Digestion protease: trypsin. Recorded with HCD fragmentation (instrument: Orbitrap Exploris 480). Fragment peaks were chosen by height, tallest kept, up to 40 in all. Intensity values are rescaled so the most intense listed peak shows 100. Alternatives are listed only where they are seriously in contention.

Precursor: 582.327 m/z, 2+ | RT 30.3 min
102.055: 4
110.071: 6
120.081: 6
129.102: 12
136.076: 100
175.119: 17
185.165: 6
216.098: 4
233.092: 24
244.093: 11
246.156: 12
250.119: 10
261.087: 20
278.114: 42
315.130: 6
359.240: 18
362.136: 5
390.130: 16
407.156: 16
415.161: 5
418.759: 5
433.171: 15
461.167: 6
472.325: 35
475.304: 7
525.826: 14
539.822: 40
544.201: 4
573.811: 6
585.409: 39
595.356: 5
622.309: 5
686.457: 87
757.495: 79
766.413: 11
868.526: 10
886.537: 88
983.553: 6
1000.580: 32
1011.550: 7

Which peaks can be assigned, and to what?
y1 +R = 175.12, y2 +A = 246.16, y3 +L = 359.24, y4 +L = 472.33, y5 +L = 585.41, y6 +T = 686.46, y7 +A = 757.50, y8 +E = 886.54, y9 +N = 1000.58, b2 +YN = 278.11, b3 +E = 407.16, y8-18 = 868.53, y9-17 = 983.55, b2-17 = 261.09, b3-17 = 390.13, b4-17 = 461.17, a2 = 250.12, parent-17(2+) = 573.81, internal NE-28 = 216.10, internal NE = 244.09, internal NEA = 315.13, imm E = 102.06, imm Y = 136.08

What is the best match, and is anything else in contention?
YNEATLLLAR (99%)

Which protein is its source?
Ribosomal protein uS12 methylthiotransferase RimO (rimO, B2ULZ9), residues 379 to 388.

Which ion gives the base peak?
Identity of m/z 136.076: imm Y - the immonium ion of tyrosine.

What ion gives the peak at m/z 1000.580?
The peak at m/z 1000.580 comes from y9, that is, the last 9 residues (NEATLLLAR), charge 1+.